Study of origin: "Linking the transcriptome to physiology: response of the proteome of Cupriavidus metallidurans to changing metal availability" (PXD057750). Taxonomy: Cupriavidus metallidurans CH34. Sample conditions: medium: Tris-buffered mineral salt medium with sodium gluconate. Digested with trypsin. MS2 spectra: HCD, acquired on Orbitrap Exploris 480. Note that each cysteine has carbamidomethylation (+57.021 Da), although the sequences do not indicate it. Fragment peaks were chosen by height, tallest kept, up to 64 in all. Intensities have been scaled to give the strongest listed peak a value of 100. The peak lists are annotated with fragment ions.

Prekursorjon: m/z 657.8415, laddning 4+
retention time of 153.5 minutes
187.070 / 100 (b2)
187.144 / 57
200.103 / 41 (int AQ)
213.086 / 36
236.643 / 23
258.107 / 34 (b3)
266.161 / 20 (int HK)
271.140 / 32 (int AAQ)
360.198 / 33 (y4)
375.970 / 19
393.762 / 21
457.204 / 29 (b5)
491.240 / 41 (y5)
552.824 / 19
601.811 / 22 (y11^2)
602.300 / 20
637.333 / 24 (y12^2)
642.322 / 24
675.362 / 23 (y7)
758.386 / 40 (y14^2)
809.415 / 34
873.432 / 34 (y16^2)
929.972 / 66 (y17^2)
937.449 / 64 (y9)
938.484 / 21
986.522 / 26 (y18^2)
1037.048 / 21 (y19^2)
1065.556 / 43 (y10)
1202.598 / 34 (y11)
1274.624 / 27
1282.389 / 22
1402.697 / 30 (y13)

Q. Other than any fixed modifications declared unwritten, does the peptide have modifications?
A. Yes. Mods: deamidation on N1.

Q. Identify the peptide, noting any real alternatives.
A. N(+0.98)AAQAVTLLETIEAHKFDALMGGAR
Certainty: high, 90%

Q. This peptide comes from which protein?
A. Sulfate adenylyltransferase subunit 2 (cysD, Q1LJJ0), residues 133 to 157.